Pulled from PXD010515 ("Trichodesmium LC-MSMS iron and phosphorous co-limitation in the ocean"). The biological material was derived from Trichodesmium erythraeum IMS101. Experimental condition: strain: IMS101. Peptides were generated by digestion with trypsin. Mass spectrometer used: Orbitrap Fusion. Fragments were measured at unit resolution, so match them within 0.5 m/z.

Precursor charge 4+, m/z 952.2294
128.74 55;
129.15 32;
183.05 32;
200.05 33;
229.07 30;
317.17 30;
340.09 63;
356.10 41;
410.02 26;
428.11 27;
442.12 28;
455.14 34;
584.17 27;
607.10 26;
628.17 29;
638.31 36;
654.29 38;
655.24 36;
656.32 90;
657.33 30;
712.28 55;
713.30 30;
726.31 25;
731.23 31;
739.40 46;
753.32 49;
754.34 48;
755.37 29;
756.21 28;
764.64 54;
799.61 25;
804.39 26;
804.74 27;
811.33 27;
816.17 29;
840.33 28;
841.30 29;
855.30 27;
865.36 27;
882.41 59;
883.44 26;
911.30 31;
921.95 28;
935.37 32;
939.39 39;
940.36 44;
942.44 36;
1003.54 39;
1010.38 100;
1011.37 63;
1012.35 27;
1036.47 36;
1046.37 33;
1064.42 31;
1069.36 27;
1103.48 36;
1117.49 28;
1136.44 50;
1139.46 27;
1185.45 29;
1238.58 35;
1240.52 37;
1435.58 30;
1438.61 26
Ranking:
1) GLKPEEVEQVEAQVNSWIAEAHSATVAEM(+15.99)PLEVAK, 90%
Modified residues: oxidation on M29
Monoisotopic mass: 3804.8880 Da
Intensity explained: 34%
Bond coverage: 9 of 34
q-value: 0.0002
Organism: Trichodesmium erythraeum
Peak identities: [(317.17, "y3"), (656.32, "y6"), (1003.54, "y9"), (942.44, "y18++"), (654.29, "b6"), (753.32, "b7"), (882.41, "b8"), (442.12, "b8++"), (1010.38, "b9"), (1238.58, "b11"), (935.37, "b26+++"), (129.15, "y1-H2O"), (200.05, "y2-H2O"), (428.11, "y4-H2O"), (865.36, "b8-NH3"), (1185.45, "y22++ or y11-H2O"), (657.33, "y6 M+1"), (883.44, "b8 M+1"), (1011.37, "b9 M+1")]